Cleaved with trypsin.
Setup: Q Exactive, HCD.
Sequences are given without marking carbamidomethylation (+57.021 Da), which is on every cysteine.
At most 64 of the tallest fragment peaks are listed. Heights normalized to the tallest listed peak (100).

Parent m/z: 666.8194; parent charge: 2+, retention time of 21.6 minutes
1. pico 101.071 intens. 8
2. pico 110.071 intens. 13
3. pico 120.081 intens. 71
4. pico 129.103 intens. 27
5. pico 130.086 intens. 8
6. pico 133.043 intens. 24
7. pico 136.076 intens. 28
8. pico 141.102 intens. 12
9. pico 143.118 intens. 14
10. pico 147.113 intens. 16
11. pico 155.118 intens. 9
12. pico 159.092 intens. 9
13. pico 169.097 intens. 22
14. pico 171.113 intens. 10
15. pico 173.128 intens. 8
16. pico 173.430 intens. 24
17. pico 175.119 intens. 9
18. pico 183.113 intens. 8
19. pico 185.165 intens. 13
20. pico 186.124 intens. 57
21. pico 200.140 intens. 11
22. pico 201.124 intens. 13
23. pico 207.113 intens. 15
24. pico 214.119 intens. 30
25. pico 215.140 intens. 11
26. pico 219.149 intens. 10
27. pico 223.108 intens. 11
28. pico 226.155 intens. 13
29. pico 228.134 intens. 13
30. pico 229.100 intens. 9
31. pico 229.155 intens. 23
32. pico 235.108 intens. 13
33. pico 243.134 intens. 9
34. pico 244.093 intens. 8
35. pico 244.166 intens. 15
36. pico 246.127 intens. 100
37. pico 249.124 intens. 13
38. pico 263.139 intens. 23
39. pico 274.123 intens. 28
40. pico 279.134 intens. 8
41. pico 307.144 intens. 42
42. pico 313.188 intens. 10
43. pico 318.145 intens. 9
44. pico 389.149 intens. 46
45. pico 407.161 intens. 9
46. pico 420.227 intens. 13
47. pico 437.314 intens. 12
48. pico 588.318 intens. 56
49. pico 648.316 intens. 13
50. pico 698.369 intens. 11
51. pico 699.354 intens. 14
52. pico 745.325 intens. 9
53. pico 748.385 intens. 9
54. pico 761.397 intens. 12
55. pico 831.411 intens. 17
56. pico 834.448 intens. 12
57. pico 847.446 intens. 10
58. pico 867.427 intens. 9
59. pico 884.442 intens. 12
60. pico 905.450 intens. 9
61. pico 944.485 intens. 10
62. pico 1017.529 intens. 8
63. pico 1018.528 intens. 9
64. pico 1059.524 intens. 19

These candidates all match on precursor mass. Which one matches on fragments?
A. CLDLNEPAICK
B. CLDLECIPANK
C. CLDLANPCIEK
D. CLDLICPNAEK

CLDLNEPAICK, option A.

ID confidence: 99%
Labelled peaks: 246.127 (a(2)), 588.318 (y(5)), 389.149 (b(3)), 307.144 (y(2)), 274.123 (b(2)), 129.103 (y(1)-H2O), 133.043 (a(1)), 1059.524 (y(9)), 831.411 (y(7)), 147.113 (y(1)), 699.354 (y(6)-H2O), 420.227 (y(3)), 944.485 (y(8)), 745.325 (b(6)), 130.086 (y(1)-NH3)